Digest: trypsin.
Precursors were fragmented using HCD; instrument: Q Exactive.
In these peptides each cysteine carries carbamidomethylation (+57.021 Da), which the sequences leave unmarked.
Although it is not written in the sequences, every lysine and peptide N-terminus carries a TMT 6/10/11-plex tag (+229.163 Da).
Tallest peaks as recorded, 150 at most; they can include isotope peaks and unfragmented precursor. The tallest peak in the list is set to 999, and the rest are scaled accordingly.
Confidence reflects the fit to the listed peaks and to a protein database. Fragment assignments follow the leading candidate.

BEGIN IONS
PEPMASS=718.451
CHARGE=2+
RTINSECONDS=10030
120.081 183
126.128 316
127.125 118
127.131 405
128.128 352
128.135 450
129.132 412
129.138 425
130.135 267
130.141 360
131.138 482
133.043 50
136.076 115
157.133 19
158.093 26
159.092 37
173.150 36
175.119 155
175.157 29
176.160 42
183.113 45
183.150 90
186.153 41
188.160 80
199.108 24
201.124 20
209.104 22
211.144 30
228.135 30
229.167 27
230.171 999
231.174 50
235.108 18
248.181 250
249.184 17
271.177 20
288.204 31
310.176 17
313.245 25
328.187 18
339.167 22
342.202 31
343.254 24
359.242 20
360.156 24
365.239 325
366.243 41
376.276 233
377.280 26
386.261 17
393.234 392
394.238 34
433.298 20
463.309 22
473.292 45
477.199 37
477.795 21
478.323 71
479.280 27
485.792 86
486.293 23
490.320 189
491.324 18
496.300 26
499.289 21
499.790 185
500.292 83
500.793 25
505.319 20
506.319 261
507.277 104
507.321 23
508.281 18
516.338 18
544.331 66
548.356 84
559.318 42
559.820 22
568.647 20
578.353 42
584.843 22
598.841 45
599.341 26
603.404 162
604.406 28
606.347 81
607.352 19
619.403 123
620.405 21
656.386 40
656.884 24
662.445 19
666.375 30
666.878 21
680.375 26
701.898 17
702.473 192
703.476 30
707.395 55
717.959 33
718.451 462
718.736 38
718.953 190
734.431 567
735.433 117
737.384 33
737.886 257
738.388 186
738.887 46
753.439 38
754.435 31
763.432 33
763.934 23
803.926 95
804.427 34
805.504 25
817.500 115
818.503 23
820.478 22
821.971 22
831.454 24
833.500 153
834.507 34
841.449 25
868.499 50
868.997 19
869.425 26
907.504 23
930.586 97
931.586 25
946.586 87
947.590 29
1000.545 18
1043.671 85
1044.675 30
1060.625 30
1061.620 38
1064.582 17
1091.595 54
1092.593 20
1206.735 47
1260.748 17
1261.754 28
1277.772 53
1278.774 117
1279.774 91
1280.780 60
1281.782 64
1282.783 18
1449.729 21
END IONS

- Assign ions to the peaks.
  376.276	y1
490.320	y2
603.404	y3
702.473	y4
817.500	y5
930.586	y6
1043.671	y7
393.234	b1
506.319	b2
619.403	b3
734.431	b4
833.500	b5
946.586	b6
1060.625	b7
473.292	y2-NH3
365.239	a1
478.323	a2
805.504	a5
718.451	precursor++
228.135	int. LN
328.187	int. LDV
342.202	int. LLD
136.076	Imm-Y
230.171	tag ion
126.128	reporter ion
127.125	reporter ion
127.131	reporter ion
128.128	reporter ion
128.135	reporter ion
129.132	reporter ion
129.138	reporter ion
130.135	reporter ion
130.141	reporter ion
131.138	reporter ion
231.174	tag ion 13C
366.243	a1 13C
377.280	y1 13C
394.238	b1 13C
491.324	y2 13C
507.321	b2 13C
604.406	y3 13C
620.405	b3 13C
703.476	y4 13C
718.953	precursor++ 13C
735.433	b4 13C
818.503	y5 13C
834.507	b5 13C
931.586	y6 13C
947.590	b6 13C
1044.675	y7 13C
1061.620	b7 13C

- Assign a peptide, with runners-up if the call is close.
  YLLDVLNK
Estimated confidence: confident

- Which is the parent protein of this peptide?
  Gamma-tubulin complex component 3 (TUBGCP3, Q96CW5), residues 544 to 551.